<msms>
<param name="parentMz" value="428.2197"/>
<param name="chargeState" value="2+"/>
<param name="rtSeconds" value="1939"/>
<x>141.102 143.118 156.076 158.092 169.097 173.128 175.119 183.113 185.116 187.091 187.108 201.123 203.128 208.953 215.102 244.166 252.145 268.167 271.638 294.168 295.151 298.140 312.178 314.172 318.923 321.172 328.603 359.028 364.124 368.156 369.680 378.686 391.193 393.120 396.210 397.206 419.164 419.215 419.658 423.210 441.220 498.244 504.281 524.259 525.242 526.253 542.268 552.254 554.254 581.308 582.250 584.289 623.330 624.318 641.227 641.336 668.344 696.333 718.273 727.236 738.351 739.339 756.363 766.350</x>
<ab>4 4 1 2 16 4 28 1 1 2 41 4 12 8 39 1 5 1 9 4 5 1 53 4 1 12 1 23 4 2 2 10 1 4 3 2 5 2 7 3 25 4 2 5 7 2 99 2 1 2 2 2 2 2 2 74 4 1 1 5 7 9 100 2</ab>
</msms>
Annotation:
- 175.119: y1 +R
- 312.178: y2 +H
- 441.220: y3 +E
- 542.268: y4 +T
- 271.638: y4 2+
- 641.336: y5 +V
- 321.172: y5 2+
- 756.363: y6 +D
- 378.686: y6 2+
- 215.102: b2 +VD
- 314.172: b3 +V
- 158.092: y1-NH3
- 294.168: y2-H2O
- 295.151: y2-NH3
- 423.210: y3-H2O
- 524.259: y4-H2O
- 525.242: y4-NH3
- 623.330: y5-H2O
- 738.351: y6-H2O
- 739.339: y6-NH3
- 369.680: y6-H2O 2+
- 397.206: b4-H2O
- 526.253: b5-H2O
- 187.108: a2
- 419.215: parent-H2O 2+
- 173.128: int. VT-CO
- 183.113: int. VT-H2O
- 201.123: int. VT
- 368.156: int. TEH
Best candidate: VDVTEHR, firm
Modified residues: none
Intensity explained: 80%
Bond coverage: 6 of 6
Taxon: Bdellovibrio bacteriovorus
Stretches of unproven order: none

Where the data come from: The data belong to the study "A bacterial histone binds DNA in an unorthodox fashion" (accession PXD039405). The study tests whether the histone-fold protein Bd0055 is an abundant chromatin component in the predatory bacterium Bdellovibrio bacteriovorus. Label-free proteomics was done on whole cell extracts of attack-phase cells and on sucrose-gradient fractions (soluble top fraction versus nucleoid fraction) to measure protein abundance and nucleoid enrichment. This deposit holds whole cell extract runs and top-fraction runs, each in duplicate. Experimental condition: organism: Bdellovibrio bacteriovorus; material: cells; extract: whole cell extract; method: Q Exactive, HCD, 120 min gradient. Proteins were subjected to digestion with trypsin. Peptides were fragmented with HCD.